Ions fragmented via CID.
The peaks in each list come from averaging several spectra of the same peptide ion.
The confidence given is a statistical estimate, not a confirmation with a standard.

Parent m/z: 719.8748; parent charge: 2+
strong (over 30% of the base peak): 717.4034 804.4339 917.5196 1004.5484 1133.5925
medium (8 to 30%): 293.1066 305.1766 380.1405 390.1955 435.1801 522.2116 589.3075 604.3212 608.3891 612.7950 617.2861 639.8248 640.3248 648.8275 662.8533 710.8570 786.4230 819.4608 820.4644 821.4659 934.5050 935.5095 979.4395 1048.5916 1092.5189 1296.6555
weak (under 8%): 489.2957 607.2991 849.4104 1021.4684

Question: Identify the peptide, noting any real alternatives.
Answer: AAYESLSIDAIGTK
Conf.: near certain
Alternative assignments: none

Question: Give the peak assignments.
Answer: y_3 (305.1766) | y_5 (489.2957) | y_6 (604.3212) | y_7 (717.4034) | y_8 (804.4339) | y_9 (917.5196) | y_10 (1004.5484) | y_11 (1133.5925) | y_12 (1296.6555) | y_12(2+) (648.8275) | b_4 (435.1801) | b_5 (522.2116) | b_10 (1021.4684) | y_8-H2O (786.4230) | y_12-H2O(2+) (639.8248) | b_6-H2O (617.2861) | precursor-H2O(2+) (710.8570) | YE internal (293.1066) | YES internal (380.1405) | y_12-H2O(2+) M+1 (640.3248)

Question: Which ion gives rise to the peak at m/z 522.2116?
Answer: Peak at m/z 522.2116, assigned b_5: the first 5 residues (AAYES), charge 1+.

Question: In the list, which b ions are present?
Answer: b4, b5 and b10.